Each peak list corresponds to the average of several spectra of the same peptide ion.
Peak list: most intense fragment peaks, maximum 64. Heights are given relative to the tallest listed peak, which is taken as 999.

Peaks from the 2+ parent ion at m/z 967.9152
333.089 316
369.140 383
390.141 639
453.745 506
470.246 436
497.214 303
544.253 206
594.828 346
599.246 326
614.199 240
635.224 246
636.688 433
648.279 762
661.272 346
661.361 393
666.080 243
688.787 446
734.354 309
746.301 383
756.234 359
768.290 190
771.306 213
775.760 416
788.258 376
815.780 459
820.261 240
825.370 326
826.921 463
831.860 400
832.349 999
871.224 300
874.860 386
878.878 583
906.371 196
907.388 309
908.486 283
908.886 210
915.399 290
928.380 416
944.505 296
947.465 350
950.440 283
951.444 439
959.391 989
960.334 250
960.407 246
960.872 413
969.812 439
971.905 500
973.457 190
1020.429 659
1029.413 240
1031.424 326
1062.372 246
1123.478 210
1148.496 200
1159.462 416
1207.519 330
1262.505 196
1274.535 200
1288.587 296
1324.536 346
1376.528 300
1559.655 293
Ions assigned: 390.14 (y3 +PNC[Carbamidomethyl]), 906.37 (y7), 1020.43 (y8 +N), 1148.50 (y10 +GA), 1262.51 (y12 +GG), 1376.53 (y14 +GG), 688.79 (y14(2+)), 746.30 (y15(2+) +D), 874.86 (y18(2+) +SIG), 915.40 (b11), 1029.41 (b12 +N), 1288.59 (b14 +C[Carbamidomethyl]V), 878.88 (b18(2+)), 959.39 (precursor-NH3(2+))
Interpretation: WSIGDGGGGGANC[Carbamidomethyl]VTRPNC[Carbamidomethyl]
Match probability: 0.99
Chemical formula: C77H119N27O28S2; Calculated mass: 1933.8159 Da

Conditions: organism=Zea mays. Fragmentation technique: CID.